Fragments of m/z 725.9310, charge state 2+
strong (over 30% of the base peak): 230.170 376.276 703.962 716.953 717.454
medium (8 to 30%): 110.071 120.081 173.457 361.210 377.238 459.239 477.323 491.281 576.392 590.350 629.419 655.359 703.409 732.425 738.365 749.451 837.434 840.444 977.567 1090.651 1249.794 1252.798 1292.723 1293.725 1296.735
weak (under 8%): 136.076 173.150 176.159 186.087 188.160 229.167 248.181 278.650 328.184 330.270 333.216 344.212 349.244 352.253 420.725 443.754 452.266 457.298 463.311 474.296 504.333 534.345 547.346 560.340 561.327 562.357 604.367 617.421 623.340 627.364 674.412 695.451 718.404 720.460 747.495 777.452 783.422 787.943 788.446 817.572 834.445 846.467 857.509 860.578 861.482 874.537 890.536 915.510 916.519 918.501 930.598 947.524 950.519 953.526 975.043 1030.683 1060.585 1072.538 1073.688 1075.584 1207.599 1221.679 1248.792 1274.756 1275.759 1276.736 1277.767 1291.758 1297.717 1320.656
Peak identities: 230.170 is intact tag, 333.216 is a1, 361.210 is b1, 376.276 is y1, 474.296 is b2, 504.333 is y2, 561.327 is b3, 617.421 is y3, 674.412 is b4, 777.452 is y4, 834.445 is b5, 890.536 is y5, 947.524 is b6, 977.567 is y6, 1075.584 is b7, 1090.651 is y7
ID: [+229.1629]-MISLC[+57.0215]LQK[+229.1629]
Posterior probability: 90%
Formula: C58[13C]8H117N13[15N]2O16S2; Calculated monoisotopic mass: 1449.8453 Da; Mass error: +1.5 ppm; Bonds covered: 7 of 7; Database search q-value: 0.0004; Protein match: Serine/threonine-protein kinase OSR1 (OXSR1, O95747); Location: 267-274; Protein's organism: Homo sapiens; Observed mass: 1449.847 Da

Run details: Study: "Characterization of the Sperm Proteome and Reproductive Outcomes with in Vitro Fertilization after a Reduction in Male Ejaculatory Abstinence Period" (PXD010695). The material is from Homo sapiens. Experimental condition: material: sperm from semen; clinical group: normal. Digestion: trypsin. Recorded with HCD fragmentation (instrument: Orbitrap Fusion).